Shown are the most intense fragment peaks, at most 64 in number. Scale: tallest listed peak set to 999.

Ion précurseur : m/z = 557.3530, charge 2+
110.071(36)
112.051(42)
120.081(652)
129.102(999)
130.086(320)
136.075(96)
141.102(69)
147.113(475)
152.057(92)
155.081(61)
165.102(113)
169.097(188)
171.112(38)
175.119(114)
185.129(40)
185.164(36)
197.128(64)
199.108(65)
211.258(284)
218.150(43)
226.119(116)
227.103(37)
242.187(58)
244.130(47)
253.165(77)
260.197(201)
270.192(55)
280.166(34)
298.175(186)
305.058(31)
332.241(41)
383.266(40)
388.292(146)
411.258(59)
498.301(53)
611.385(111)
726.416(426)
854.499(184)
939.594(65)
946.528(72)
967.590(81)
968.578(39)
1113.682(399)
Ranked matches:
- IRDIIDKLK, probability 99%
Chemical formula: C50H92N14O14
Monoisotopic mass: 1112.6917 Da
Bonds covered: 6 of 8
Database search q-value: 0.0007
Protein match: Small ribosomal subunit protein uS13 (rpsM, P20282)
Residues: 56-64
Observed mass: 1112.691 Da
Order not fixed by the main ion series: I1-R2, D3-I4
Assignments: 147.113 (y1); 260.197 (y2); 388.292 (y3); 270.192 (b2); 498.301 (b4); 611.385 (b5); 726.416 (b6); 854.499 (b7); 967.590 (b8); 129.102 (y1-18); 130.086 (y1-17); 242.187 (y2-18); 253.165 (b2-17); 939.594 (a8)

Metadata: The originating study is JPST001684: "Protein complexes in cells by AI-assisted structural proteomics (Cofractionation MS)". The sample was sourced from Bacillus subtilis subsp. subtilis str. 168. Experimental condition: strain: 168. Protein cleavage by trypsin. Instrument used: Q Exactive.